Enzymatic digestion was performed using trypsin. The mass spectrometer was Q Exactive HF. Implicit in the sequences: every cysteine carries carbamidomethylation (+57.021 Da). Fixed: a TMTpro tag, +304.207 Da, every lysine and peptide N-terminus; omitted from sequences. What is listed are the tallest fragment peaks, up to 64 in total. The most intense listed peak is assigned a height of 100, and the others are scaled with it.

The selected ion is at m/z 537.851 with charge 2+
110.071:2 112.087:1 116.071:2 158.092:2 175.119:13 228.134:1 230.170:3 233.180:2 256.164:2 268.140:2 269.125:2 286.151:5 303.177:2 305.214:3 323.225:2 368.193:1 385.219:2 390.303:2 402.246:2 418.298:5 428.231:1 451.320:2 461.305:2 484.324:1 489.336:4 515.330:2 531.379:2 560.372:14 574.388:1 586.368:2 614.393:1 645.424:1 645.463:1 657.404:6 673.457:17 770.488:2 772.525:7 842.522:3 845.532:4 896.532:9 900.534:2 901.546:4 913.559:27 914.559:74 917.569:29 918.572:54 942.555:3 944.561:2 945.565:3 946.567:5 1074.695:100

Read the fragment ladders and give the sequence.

Precursor m/z 537.851, charge 2+, neutral mass 1073.687 Da.

y ladder, starting at 19.018 for water plus a proton, read from the C-terminus:
y1 175.119: +156.101 = R
y2 303.177: +128.058 = Q
y3 402.246: +99.069 = V
y4 515.330: +113.084 = L/I
y5 586.368: +71.038 = A
y6 657.404: +71.036 = A
Spacing between the final y ion and MH+: 417.29 = L/I with the terminal +304.21

In the b series, reading runs from the N-terminus and begins at a proton (1.007):
b1 418.298: +417.291 = L/I with the terminal +304.21
b2 489.336: +71.038 = A
b3 560.372: +71.036 = A
b4 673.457: +113.085 = L/I
b5 772.525: +99.068 = V
MH+ minus water minus the last b ion: 284.16 = tentatively Q + R, order unknown

The matched peptide is LAALVQR, calculated mass 1073.688 Da. The steps do not tell L from I, so the letters chosen there are not shown by the ladders.

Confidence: 0.99
Labelled peaks:
m/z 175.12: y(1)
m/z 303.18: y(2)
m/z 402.25: y(3)
m/z 515.33: y(4)
m/z 586.37: y(5)
m/z 657.40: y(6)
m/z 418.30: b(1)
m/z 489.34: b(2)
m/z 560.37: b(3)
m/z 673.46: b(4)
m/z 772.53: b(5)
m/z 158.09: y(1)-NH3
m/z 286.15: y(2)-NH3
m/z 385.22: y(3)-NH3
m/z 390.30: a(1)
m/z 645.46: a(4)
m/z 1074.70: precursor
m/z 112.09: imm(R-NH3)
m/z 305.21: cleaved tag